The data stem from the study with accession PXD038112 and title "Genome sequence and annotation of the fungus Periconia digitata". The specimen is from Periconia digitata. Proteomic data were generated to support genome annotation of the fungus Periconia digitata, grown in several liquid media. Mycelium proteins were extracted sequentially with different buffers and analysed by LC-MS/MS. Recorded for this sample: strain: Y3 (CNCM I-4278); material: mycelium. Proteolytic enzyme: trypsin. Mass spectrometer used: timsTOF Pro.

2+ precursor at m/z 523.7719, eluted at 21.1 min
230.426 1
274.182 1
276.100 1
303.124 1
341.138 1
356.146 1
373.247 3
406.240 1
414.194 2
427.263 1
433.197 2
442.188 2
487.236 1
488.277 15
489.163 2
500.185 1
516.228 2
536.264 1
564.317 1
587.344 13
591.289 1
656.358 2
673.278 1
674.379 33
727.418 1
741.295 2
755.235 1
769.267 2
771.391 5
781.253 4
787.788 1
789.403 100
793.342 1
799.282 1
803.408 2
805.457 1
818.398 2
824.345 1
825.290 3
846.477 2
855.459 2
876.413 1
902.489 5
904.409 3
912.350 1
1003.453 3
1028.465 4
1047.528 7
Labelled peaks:
y7 789.403
y6 674.379
y4 488.277
y5 587.344
y7-H2O 771.391
y8 902.489
y3 373.247
y6-H2O 656.358
b5-H2O 442.188
y2 274.182
Peptide candidates:
- SGIDSVDVVR (0.99)
Precursor mass error: -10.6 ppm | Share of listed intensity explained: 72% | Bonds covered: 7 of 9 | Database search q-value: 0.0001 | Protein match: Thiolase-like protein type 1 additional C-terminal domain-containing protein (PDIGIT_LOCUS2266, A0A9W4U6D5) | Residues the ladder does not order: S1-G2, V9-R10